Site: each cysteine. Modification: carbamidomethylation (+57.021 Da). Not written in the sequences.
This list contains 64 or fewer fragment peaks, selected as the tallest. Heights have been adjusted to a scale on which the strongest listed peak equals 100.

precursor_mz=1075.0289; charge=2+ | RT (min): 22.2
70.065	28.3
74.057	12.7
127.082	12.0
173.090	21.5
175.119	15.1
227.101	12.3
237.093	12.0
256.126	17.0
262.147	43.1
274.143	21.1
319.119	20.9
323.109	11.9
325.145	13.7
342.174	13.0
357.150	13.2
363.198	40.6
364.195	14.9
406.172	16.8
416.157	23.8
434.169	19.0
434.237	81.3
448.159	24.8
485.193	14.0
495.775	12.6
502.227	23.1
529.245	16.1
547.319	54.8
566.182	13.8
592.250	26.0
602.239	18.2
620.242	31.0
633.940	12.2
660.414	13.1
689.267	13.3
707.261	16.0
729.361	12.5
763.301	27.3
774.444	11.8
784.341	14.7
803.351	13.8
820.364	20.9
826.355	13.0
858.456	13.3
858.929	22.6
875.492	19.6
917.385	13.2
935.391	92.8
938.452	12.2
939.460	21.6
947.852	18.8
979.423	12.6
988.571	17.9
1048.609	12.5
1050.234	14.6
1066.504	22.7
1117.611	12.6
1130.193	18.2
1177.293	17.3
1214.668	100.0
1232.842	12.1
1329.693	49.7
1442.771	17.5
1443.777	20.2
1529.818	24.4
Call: TATCWSLDPELTNILATSR
Match probability: 99%
Runners-up: none
Chemical formula: C92H149N25O32S
Calculated monoisotopic mass: 2148.0521 Da
Error: -4.1 ppm
Explained intensity: 68%
Bond coverage: 17 of 18
Observed mass: 2148.043 Da
Order not fixed by the main ion series: T1-A2
Interpreted peaks: {"y1": 175.12, "y2": 262.15, "y3": 363.20, "y4": 434.24, "y5": 547.32, "y6": 660.41, "y7": 774.44, "y8": 875.49, "y9": 988.57, "y10": 1117.61, "y11": 1214.67, "y12": 1329.69, "y13": 1442.77, "y14": 1529.82, "y15(2+)": 858.46, "y16(2+)": 938.45, "b2": 173.09, "b3": 274.14, "b4": 434.17, "b5": 620.24, "b7": 820.36, "b8": 935.39, "b3-H2O": 256.13, "b4-H2O": 416.16, "b5-H2O": 602.24, "b6-H2O": 689.27, "b8-H2O": 917.39, "a4": 406.17, "a5": 592.25, "prec-NH3(2+)": 1066.50, "internal PE": 227.10, "internal WSLD": 502.23, "imm P": 70.07, "y13 iso1": 1443.78}

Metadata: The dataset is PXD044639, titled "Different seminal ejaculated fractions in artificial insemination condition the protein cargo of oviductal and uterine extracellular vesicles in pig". Origin (species): Sus scrofa domesticus. Sample conditions: strain: Large White x Landrace crossbred sows; time: day 6 after onset of estrus or insemination; method: Agilent 6550 Q-TOF, reversed-phase C18, positive ESI, auto MS/MS. Digestion of the proteins employed trypsin. Fragmentation | CID.